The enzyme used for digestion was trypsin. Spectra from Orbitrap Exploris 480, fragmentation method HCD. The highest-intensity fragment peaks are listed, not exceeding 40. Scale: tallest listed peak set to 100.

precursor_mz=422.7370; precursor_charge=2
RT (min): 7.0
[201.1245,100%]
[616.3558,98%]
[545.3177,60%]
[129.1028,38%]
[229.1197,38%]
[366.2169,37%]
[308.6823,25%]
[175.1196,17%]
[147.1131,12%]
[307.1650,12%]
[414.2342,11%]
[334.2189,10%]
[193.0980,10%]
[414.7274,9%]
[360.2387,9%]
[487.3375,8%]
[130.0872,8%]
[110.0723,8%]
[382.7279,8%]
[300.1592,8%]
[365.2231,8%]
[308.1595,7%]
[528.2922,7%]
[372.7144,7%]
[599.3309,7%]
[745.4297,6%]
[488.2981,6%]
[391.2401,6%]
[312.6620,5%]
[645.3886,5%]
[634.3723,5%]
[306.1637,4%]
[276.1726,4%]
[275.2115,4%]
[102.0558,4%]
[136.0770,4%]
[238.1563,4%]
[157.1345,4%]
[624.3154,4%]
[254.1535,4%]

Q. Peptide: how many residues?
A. Length: 8 residues.

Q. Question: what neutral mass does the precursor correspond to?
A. It comes to 843.459 Da, via (m/z − 1.00728) × 2.

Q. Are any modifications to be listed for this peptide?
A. No.

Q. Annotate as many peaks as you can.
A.
- y1+ +R, 175.1196
- y3+ +GK, 360.2387
- y4+ +Q, 488.2981
- y5+ +G, 545.3177
- y6+ +A, 616.3558
- y6++, 308.6823
- y7++ +L, 365.2231
- b2+ +DL, 229.1197
- b3+ +A, 300.1592
- y5-NH3+, 528.2922
- y6-NH3+, 599.3309
- a2+, 201.1245

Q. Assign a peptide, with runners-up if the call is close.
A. DLAGQGKR
Conf.: 0.99
Other contenders: -

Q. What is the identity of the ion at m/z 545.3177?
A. m/z 545.3177 represents y5+, namely the last 5 residues (GQGKR), charge 1+.

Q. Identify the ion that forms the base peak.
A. The peak at m/z 201.1245 belongs to a2+, i.e. the first 2 residues (DL), charge 1+, minus CO.

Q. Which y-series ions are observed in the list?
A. y1, y3, y4, y5, y6 and y7.

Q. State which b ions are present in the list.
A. b2 and b3.